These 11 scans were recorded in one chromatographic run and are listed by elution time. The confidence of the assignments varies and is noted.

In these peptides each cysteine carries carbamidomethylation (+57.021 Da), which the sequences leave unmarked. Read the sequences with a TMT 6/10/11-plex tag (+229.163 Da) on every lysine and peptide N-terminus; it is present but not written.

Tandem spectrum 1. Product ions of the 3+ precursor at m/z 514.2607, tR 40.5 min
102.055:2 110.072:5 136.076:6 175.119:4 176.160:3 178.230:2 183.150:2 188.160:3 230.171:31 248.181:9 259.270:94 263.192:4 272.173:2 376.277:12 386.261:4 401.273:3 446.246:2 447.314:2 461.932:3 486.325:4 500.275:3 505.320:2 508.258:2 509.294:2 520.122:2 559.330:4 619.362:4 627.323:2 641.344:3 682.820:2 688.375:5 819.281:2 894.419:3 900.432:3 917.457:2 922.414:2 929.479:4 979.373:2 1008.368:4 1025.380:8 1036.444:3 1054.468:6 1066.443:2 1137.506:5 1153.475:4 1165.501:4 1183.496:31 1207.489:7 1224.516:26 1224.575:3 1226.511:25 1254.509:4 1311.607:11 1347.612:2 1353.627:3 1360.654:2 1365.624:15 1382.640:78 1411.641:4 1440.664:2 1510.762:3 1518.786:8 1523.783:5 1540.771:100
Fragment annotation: imm E 102.055; imm Y 136.076; tag ion 230.171; y1 376.277; y2 505.320; precursor-H2O^3 508.258; a3 509.294; y3 619.362; a6 894.419; y5-NH3 900.432; y5 917.457; b6 922.414; a8 1137.506; b8 1165.501; y8 1224.575; precursor 1540.771
Top hit: SGYSFENEK + a sodium ion in place of a proton (+21.982 Da) (site open)
Certainty: 0.40
Observed mass: 1539.760 Da

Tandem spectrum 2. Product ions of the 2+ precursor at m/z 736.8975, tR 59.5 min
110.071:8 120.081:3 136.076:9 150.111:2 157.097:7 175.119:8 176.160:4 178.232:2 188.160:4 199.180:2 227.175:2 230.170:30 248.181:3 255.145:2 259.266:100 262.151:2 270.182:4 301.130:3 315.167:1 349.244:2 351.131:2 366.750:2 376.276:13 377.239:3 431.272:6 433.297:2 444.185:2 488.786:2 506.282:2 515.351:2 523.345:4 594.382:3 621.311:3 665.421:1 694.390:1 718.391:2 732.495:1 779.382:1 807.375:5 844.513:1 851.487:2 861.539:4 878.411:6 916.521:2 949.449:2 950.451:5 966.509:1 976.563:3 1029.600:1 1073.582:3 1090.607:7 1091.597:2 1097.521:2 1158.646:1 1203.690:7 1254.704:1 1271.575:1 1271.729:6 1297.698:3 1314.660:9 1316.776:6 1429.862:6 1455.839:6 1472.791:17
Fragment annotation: imm F 120.081; tag ion 230.170; a1 349.244; y1 376.276; b1 377.239; b2 506.282; y2 523.345; y3 594.382; b3 621.311; y4 665.421; a5 779.382; b5 807.375; y6 851.487; b6 878.411; b7 949.449; b7 iso1 950.451; y7 966.509
Top hit: FEDDAAAFK via the M+1 peak
Certainty: 0.90
Monoisotopic mass: 1470.7760 Da | Observed mass: 1471.780 Da (M+1 peak)

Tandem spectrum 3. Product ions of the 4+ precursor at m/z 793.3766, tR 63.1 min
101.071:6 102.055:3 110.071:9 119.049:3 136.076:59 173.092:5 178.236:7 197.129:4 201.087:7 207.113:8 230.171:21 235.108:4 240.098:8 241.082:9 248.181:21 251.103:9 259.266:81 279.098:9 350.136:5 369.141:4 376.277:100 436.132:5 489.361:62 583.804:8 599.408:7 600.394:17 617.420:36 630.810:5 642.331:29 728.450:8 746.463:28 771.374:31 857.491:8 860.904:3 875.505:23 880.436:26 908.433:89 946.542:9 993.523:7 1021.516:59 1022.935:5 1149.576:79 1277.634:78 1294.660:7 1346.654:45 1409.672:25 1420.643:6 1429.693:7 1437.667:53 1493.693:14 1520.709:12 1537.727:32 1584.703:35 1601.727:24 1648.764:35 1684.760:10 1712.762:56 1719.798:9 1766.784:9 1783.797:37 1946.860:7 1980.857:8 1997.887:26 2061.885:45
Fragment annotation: -
Top hit: unknown
Observed mass: 3169.477 Da

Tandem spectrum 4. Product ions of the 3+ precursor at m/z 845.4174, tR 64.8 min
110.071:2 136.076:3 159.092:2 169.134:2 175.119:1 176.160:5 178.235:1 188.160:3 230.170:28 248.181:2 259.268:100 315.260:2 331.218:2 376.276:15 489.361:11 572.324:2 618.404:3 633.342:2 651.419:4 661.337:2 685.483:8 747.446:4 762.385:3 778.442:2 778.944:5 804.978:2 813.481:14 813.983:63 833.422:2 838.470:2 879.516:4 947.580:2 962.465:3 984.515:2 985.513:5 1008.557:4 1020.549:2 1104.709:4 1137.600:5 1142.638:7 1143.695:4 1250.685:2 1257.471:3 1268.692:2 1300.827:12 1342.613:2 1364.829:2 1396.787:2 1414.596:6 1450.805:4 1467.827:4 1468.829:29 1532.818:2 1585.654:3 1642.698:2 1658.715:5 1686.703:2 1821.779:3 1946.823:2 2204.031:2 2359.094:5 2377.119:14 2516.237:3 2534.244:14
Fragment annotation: imm Y 136.076; imm W 159.092; tag ion 230.170; b1 331.218; y1 376.276; y2 489.361; a4 633.342; b4 661.337; y4 685.483; b5 762.385; b6 833.422; b7 962.465; b10 1414.596; b12 1585.654; a13 1658.715; b13 1686.703; b15 1946.823; y17 2204.031; precursor 2534.244
Top hit: TSNETAEWEDGNTYPVIK + a sodium ion in place of a proton (+21.982 Da) (site open)
Certainty: 0.40
Observed mass: 2533.230 Da

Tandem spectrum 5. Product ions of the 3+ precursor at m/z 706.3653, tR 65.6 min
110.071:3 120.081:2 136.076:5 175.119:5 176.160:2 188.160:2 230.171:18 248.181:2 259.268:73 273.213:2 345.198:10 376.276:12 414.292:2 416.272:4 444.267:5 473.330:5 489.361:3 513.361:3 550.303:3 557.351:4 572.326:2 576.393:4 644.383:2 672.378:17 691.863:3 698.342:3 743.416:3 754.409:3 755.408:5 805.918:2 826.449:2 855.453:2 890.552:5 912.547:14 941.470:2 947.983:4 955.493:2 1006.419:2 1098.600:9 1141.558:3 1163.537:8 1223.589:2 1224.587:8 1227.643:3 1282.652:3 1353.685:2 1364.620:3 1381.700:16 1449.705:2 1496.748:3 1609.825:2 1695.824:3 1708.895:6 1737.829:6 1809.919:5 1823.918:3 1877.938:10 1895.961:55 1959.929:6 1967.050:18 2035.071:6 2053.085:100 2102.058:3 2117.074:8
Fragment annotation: tag ion 230.171; b1 345.198; y1 376.276; a2 416.272; b2 444.267; y2 489.361; b3 557.351; y3 576.393; a4 644.383; b4 672.378; b5 743.416; b6-CH4SO 826.449; y6 890.552; b7-CH4SO 955.493; y8 1098.600; b9-CH4SO 1163.537; y9 1227.643; b11-CH4SO 1364.620; y12-CH4SO 1496.748; y13-CH4SO 1609.825; y14-CH4SO 1708.895; precursor 2117.074
Top hit: DVLDAM[Oxidation]EADSNISLK, carrying a sodium ion in place of a proton (+21.982 Da) at an undetermined site
Certainty: 0.40
Observed mass: 2116.074 Da

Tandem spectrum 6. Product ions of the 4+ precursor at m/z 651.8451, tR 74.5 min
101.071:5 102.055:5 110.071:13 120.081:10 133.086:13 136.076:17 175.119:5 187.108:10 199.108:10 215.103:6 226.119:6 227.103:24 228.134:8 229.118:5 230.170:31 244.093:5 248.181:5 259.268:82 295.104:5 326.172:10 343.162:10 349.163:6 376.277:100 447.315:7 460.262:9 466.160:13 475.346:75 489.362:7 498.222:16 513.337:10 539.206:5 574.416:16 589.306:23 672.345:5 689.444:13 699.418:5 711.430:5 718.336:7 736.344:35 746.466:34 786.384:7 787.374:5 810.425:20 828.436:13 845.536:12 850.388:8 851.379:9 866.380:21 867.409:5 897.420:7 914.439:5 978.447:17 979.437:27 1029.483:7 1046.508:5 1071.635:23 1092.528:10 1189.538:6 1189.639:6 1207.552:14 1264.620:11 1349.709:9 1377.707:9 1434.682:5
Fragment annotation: imm Q 101.071; imm E 102.055; internal DV-CO 187.108; internal PE-CO 199.108; internal DV 215.103; internal PE 227.103; internal VQ 228.134; internal ID 229.118; tag ion 230.170; internal N[Deamidated]Q 244.093; internal VPE 326.172; internal DVQ 343.162; y1 376.277; b2 460.262; y2 475.346; internal PEVGD 498.222; y3 574.416; b3 589.306; b4-CH4SO 672.345; y4 689.444; y11^2 699.418; b4-H2O 718.336; b4 736.344; y5 746.466; b5-CH4SO 787.374; y6 845.536; b5 851.379; b6 979.437; y8 1071.635; b7 1092.528; b8-H2O 1189.538; b8 1207.552; b10 1434.682
Top hit: TEEM[Oxidation]N[Deamidated]QIDVQVPEVGDVVK
Certainty: 0.40
Other candidates: TEEM[Oxidation]NQ[Deamidated]IDVQVPEVGDVVK, 0.35; TEEM[Oxidation]NQIDVQVPEVGDVVK via the M+1 peak, 0.10
Observed mass: 2603.351 Da

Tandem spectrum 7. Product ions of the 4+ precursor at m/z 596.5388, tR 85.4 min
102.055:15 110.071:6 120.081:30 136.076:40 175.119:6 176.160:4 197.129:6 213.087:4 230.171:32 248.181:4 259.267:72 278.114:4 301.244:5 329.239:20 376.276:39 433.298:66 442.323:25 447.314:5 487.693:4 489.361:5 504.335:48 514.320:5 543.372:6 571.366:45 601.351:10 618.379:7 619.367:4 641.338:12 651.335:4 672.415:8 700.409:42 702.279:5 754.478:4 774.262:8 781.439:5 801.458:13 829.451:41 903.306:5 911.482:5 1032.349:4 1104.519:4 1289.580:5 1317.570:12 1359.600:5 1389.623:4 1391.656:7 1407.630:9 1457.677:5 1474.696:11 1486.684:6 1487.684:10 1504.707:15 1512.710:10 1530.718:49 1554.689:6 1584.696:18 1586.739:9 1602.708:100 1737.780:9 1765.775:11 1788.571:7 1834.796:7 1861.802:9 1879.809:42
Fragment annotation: imm E 102.055; imm F 120.081; imm Y 136.076; tag ion 230.171; internal YN 278.114; a1 301.244; b1 329.239; y1 376.276; y2 433.298; b2 442.323; y3 504.335; a3 543.372; b3 571.366; y4-NH3 601.351; y4 618.379; a4 672.415; b4 700.409; y5 781.439; a5 801.458; b5 829.451; a9 1289.580; b9 1317.570; y11-H2O 1389.623; y11 1407.630; b11 1487.684; y12 1554.689; b12-H2O 1584.696; b12 1602.708; a13 1737.780; b13 1765.775; b14-H2O 1861.802; b14 1879.809
Top hit: VLEEEFSSELGDYNAGK with a calcium ion in place of two protons (+37.947 Da) (unlocalised)
Certainty: 0.90
Observed mass: 2382.126 Da

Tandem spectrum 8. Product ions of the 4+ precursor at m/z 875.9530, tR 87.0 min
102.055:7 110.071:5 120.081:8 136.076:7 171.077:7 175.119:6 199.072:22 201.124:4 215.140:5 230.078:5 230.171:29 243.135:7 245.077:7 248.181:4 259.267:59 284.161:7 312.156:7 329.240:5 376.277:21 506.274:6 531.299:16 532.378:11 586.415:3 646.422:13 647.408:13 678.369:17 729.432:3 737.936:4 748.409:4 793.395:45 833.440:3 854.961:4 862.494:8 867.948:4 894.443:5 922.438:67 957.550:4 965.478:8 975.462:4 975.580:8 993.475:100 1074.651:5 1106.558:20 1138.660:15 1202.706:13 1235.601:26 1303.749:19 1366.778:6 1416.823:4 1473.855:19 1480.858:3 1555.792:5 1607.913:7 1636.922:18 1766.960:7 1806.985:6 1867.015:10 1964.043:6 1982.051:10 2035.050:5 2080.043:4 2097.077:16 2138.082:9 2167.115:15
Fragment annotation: imm E 102.055; imm F 120.081; imm Y 136.076; internal LT 215.140; internal N[Deamidated]N 230.078; tag ion 230.171; internal LE 243.135; internal DE 245.077; b1 329.240; y1 376.277; b3 531.299; y2 532.378; y3 646.422; b4 678.369; b5 793.395; y5 862.494; a6 894.443; b6 922.438; a7 965.478; b7-H2O 975.462; y6 975.580; b7 993.475; y7 1074.651; b8 1106.558; y9 1202.706; b9 1235.601; y10 1303.749; y12 1473.855; y13 1636.922; y15 1867.015; y16-NH3 1964.043
Top hit: VSDFDEALEVANNTEYGLTGAVITN[Deamidated]NRK via the M+1 peak
Certainty: 0.35
Other candidates: VSDFDEALEVANN[Deamidated]TEYGLTGAVITN[Deamidated]NRK, 0.25; VSDFDEALEVAN[Deamidated]NTEYGLTGAVITN[Deamidated]NRK, 0.15; VSDFDEALEVANN[Deamidated]TEYGLTGAVITNN[Deamidated]RK, 0.05
Observed mass: 3499.783 Da (M+1 peak)

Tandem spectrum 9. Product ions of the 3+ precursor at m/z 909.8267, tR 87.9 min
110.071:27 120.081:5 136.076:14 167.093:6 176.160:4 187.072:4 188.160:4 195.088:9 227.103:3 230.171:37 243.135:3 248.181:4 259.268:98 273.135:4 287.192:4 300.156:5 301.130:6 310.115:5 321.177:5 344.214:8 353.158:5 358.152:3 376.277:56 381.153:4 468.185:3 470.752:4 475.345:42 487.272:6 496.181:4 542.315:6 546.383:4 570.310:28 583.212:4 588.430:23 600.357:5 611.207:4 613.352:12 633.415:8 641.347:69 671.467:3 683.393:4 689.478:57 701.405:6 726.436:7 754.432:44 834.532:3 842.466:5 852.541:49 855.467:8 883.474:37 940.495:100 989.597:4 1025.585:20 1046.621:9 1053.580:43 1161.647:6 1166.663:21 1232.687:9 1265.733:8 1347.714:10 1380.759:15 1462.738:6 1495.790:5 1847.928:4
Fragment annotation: imm H 110.071; imm Y 136.076; internal GH-CO 167.093; internal EG 187.072; internal GH 195.088; internal PE 227.103; tag ion 230.171; internal IE 243.135; internal HY-CO 273.135; b1 287.192; internal IEG 300.156; internal HY 301.130; internal DGH 310.115; b2 344.214; internal GHY 358.152; y1 376.277; internal ADGH 381.153; y2 475.345; a4 542.315; b4 570.310; y3 588.430; a5 613.352; b5 641.347; y4-H2O 671.467; y4 689.478; a6 726.436; b6 754.432; y5-H2O 834.532; y5 852.541; b7 883.474; b8 940.495; y6 989.597; a9 1025.585; y7 1046.621; b9 1053.580; y8 1161.647; b10 1166.663; y9 1232.687; b11 1265.733; y10 1347.714; b12 1380.759; y11 1462.738; b13 1495.790
Top hit: GGPEAIEGILVDN[Deamidated]ADGHYTIVK
Certainty: 0.99
Monoisotopic mass: 2726.4533 Da | Observed mass: 2726.458 Da

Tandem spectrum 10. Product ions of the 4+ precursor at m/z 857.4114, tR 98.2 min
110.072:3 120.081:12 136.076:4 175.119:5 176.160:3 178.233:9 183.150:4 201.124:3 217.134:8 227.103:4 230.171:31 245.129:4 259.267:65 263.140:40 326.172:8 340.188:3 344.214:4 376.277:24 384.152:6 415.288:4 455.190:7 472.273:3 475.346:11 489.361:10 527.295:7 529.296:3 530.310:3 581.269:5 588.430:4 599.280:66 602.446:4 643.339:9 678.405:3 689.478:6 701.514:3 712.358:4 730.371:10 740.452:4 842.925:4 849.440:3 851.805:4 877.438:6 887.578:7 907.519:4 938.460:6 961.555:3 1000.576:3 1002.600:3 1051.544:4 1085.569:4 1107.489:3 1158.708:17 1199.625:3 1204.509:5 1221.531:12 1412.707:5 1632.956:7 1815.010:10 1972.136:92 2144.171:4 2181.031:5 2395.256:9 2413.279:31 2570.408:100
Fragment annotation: imm F 120.081; tag ion 230.171; y2-H2O 245.129; y2 263.140; b1 344.214; b2 472.273; b3 529.296; b4 643.339; b5-H2O 712.358; b5 730.371; a6 849.440; b6 877.438; b9-NH3 1204.509; b9 1221.531
Top hit: NQGNSFNDDPFANDGKPIDISDDDLPF via the M+1 peak
Certainty: 0.70
Other candidates: NQGNSFNDDPFAN[Deamidated]DGKPIDISDDDLPF, 0.10; NQGNSFN[Deamidated]DDPFANDGKPIDISDDDLPF, 0.10
The extra dalton could be deamidation or an isotope peak.
Observed mass: 3425.616 Da (M+1 peak)

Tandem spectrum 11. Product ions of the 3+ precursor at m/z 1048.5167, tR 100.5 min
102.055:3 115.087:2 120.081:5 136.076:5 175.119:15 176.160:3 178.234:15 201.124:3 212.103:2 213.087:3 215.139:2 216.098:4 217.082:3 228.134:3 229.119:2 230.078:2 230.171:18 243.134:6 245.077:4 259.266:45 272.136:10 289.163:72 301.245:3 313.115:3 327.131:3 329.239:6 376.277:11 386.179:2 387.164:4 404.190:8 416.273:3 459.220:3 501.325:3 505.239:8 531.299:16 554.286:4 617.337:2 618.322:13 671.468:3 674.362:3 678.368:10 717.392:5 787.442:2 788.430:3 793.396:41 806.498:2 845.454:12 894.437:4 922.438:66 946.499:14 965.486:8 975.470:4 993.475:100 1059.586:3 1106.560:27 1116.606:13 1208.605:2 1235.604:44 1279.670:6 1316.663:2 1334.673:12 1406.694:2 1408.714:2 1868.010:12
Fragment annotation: imm E 102.055; imm F 120.081; imm Y 136.076; y1 175.119; internal EV-CO 201.124; internal LT 215.139; internal NT 216.098; internal TN[Deamidated] 217.082; internal GAV 228.134; internal EV 229.119; internal N[Deamidated]N 230.078; tag ion 230.171; internal LE 243.134; internal DE 245.077; y2-NH3 272.136; y2 289.163; a1 301.245; b1 329.239; y3-H2O 386.179; y3-NH3 387.164; y3 404.190; b2 416.273; y4 505.239; b3 531.299; y5 618.322; b4 678.368; y6 717.392; y7 788.430; b5 793.396; y8 845.454; b6 922.438; y9 946.499; a7 965.486; b7-H2O 975.470; b7 993.475; y10 1059.586; b8 1106.560; y11 1116.606; b9 1235.604; y12 1279.670; b10-H2O 1316.663; b10 1334.673; y13 1408.714
Top hit: VSDFDEALEVANNTEYGLTGAVITN[Deamidated]NR via the M+1 peak
Certainty: 0.70
Other candidates: VSDFDEALEVAN[Deamidated]NTEYGLTGAVITN[Deamidated]NR, 0.10; VSDFDEALEVANN[Deamidated]TEYGLTGAVITN[Deamidated]NR, 0.05
Observed mass: 3142.528 Da (M+1 peak)

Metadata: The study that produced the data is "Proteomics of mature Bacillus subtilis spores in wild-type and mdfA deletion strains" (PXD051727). The sample was prepared from Bacillus subtilis PY79. Peptides were generated by digestion with trypsin. Note that the instrument was Orbitrap Fusion.